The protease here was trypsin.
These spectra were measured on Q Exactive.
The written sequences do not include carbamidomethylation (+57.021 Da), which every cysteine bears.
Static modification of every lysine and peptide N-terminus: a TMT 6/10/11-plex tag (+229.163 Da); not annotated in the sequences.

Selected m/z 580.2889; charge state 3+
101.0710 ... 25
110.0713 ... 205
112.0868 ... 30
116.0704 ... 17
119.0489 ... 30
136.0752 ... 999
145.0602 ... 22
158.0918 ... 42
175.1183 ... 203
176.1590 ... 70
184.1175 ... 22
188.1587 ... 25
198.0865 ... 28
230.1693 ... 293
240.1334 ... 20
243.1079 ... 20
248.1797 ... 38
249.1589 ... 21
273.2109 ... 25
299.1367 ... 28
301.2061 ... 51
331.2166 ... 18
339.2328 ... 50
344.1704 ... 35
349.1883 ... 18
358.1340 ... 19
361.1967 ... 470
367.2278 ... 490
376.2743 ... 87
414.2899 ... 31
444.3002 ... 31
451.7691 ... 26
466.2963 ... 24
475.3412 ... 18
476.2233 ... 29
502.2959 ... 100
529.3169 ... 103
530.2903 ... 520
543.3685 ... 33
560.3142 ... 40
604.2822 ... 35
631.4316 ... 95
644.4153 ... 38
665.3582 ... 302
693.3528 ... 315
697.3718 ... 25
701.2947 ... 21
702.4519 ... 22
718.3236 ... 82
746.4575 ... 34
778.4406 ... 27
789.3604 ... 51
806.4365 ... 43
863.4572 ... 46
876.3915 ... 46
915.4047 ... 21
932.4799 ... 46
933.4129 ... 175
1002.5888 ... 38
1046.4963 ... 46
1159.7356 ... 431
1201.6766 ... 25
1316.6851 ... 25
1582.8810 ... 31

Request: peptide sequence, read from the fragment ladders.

A neutral mass of 1737.845 Da follows from the precursor at m/z 580.2889 with charge 3+.

y series, C-terminal residue first, counted from water plus a proton (19.018):
y1 175.1183: +156.1005 = R
y2 361.1967: +186.0784 = W
y3 476.2233: +115.0266 = D
y4 604.2822: +128.0589 = Q
y5 718.3236: +114.0414 = N
y6 789.3604: +71.0368 = A
y7 876.3915: +87.0311 = S
y8 933.4129: +57.0214 = G
y9 1046.4963: +113.0834 = L/I
Taking the last y ion from MH+ leaves 692.36 = residues left unassigned

Reading the b ions from the N-terminus, with a proton (1.007) as the start:
b1 367.2278: +366.2205 = H with the terminal +229.16
b2 530.2903: +163.0625 = Y
b3 693.3528: +163.0625 = Y
b4 806.4365: +113.0837 = L/I
b5 863.4572: +57.0207 = G

The peptide matched here is HYYLGSANQDWR; its mass is calculated as 1737.843 Da. Telling L from I takes more than these masses.

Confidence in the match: 99%
Ion assignments:
101.07 → Imm-Q
110.07 → Imm-H
112.09 → Imm-R-NH3
136.08 → Imm-Y
145.06 → int GS
158.09 → y1-NH3
175.12 → y1
184.12 → b1++
230.17 → intact tag
243.11 → int NQ
339.23 → a1
344.17 → y2-NH3
358.13 → int NQD
361.20 → y2
367.23 → b1
476.22 → y3
502.30 → a2
530.29 → b2
604.28 → y4
665.36 → a3
693.35 → b3
701.29 → y5-NH3
718.32 → y5
778.44 → a4
789.36 → y6
806.44 → b4
863.46 → b5
876.39 → y7
915.40 → y8-H2O
932.48 → b6-H2O
933.41 → y8
1046.50 → y9